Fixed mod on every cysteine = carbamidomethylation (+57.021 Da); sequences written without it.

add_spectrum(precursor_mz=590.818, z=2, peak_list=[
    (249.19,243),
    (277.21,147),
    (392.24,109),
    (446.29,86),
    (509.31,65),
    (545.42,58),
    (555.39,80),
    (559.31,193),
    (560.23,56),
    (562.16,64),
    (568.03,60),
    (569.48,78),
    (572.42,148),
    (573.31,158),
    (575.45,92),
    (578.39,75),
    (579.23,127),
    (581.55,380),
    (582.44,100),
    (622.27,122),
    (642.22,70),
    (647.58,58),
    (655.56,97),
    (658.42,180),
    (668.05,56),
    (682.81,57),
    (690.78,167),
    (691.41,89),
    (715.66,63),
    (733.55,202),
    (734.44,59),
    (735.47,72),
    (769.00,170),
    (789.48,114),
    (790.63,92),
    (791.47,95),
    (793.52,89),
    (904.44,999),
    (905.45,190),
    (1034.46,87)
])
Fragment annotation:
y4+ 446.29
y5+ 559.31
y6+ 658.42
y7+ 789.48
y8+ 904.44
y9++ 509.31
b2+ 277.21
b3+ 392.24
b5+ 622.27
b6+ 735.47
b9+ 1034.46
a2+ 249.19
parent-H2O++ 581.55
y5+ M+1 560.23
y8+ M+1 905.45
Assignment: YIDMVLDAIK
Assignment confidence: 0.99
Modifications: none
Calculated monoisotopic mass: 1179.6209 Da
Matched intensity: 56%
Backbone bonds with an ion: 7 of 9
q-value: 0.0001
Source protein: Histone H1.2 (CGI_10024853, K1QQV0)
Protein positions: 30-39
Protein's organism: Magallana gigas
Observed mass: 1179.621 Da
Order taken from the database: D7-I9

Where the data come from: The biological material was derived from Magallana gigas. Sample details: material: gill mitochondria; extract: phosphoprotein-enriched mitochondrial proteins. The peptides come from proteins digested with trypsin. Fragments were measured at unit resolution, so match them within 0.5 m/z.